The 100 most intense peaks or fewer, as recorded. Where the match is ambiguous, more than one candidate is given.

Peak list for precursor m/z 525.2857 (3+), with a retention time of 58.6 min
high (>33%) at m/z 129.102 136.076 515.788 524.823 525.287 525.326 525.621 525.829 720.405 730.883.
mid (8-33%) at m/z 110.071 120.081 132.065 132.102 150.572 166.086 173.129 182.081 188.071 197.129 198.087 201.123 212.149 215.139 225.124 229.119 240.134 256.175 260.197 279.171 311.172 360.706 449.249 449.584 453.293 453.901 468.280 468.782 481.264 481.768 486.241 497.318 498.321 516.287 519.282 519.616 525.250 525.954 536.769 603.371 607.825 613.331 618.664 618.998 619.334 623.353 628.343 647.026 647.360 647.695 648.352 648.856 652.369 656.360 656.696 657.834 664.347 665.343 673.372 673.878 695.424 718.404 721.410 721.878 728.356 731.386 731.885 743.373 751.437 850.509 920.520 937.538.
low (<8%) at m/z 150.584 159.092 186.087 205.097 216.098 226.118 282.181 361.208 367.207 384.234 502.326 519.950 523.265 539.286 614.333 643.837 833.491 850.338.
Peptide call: LDLRDDKDTIEKL
How sure: near certain
Calculated monoisotopic mass: 1572.8359 Da | Matched intensity: 31% | Neutral mass: 1572.835 Da | Order not shown by the fragments: L3-D5, I10-E11
Annotated peaks: 132.10 is y1; 201.12 is a2; 229.12 is b2; 260.20 is y2; 449.25 is y11+++; 449.58 is y11+++ isotope; 481.26 is y8++; 481.77 is y8++ isotope; 486.24 is b8++; 502.33 is y4; 519.28 is p-H2O+++; 519.62 is p-NH3+++; 519.95 is p-NH3+++ isotope; 525.29 is p+++; 525.62 is p+++ isotope; 525.95 is p+++ 2nd isotope; 536.77 is b9++; 603.37 is y5; 607.83 is y10-H2O++; 613.33 is b5; 614.33 is b5 isotope; 657.83 is b11++; 673.37 is y11++; 673.88 is y11++ isotope; 718.40 is y6; 721.88 is b12++; 728.36 is b6; 730.88 is y12++; 731.39 is y12++ isotope; 731.89 is y12++ 2nd isotope

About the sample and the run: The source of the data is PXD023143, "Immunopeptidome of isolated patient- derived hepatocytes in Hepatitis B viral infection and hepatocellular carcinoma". The analysed material came from Homo sapiens. The study maps HLA class I peptides presented by primary hepatocytes isolated from liver tissue of patients with HBV infection and/or hepatocellular carcinoma, to find HBV-derived and tumour-associated antigen peptides for immunotherapy. Hepatocytes from tumour-free and tumour tissues were isolated without perfusion, HLA-I complexes were immunoprecipitated, and the eluted peptides were identified by LC-MS/MS. The peptides were analyzed without enzymatic digestion. MS2 spectra: HCD, acquired on Orbitrap Fusion Lumos.